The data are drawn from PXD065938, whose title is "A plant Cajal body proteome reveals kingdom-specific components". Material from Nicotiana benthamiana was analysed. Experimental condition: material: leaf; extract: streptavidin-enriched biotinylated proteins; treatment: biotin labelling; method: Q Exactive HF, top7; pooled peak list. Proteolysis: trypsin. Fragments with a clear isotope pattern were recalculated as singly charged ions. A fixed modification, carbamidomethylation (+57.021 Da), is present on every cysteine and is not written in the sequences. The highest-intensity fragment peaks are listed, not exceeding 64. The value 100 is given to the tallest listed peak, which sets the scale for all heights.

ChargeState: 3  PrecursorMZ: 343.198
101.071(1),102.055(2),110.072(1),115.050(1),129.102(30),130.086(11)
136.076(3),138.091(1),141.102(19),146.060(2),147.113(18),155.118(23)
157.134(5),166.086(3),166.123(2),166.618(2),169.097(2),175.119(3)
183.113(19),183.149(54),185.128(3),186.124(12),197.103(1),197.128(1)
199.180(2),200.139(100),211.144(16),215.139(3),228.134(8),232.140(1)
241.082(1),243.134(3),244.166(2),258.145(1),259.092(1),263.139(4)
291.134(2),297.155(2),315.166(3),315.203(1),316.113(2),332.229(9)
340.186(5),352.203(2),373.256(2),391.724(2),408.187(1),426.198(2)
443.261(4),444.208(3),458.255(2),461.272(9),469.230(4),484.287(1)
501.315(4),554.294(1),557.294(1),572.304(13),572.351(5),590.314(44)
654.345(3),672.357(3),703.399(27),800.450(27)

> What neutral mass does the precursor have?
A neutral mass of 1026.572 Da follows from (m/z − 1.00728) × 3.

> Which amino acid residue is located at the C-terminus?
The residue is lysine (K).

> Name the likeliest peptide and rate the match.
NIPIEEGKK [almost certain]

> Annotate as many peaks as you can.
102.06 is immonium E | 129.10 is y1-H2O | 130.09 is y1-NH3 | 147.11 is y1 | 166.62 is y3++ | 183.15 is IP-CO internal | 186.12 is GK internal | 200.14 is a2 | 211.14 is IP internal | 215.14 is IE-CO internal | 228.13 is b2 | 241.08 is EE-H2O internal | 243.13 is IE internal | 259.09 is EE internal | 297.16 is EGK-H2O internal | 315.17 is EGK internal | 315.20 is y3-NH3 | 316.11 is EEG internal | 332.23 is y3 | 340.19 is PIE internal | 352.20 is y6++ | 391.72 is y7-H2O++ | 443.26 is y4-H2O | 444.21 is EEGK internal | 461.27 is y4 | 469.23 is PIEE internal | 572.30 is y5-H2O | 590.31 is y5 | 654.35 is PIEEGK internal | 703.40 is y6 | 800.45 is y7

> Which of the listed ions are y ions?
y1, y3, y4, y5, y6 and y7.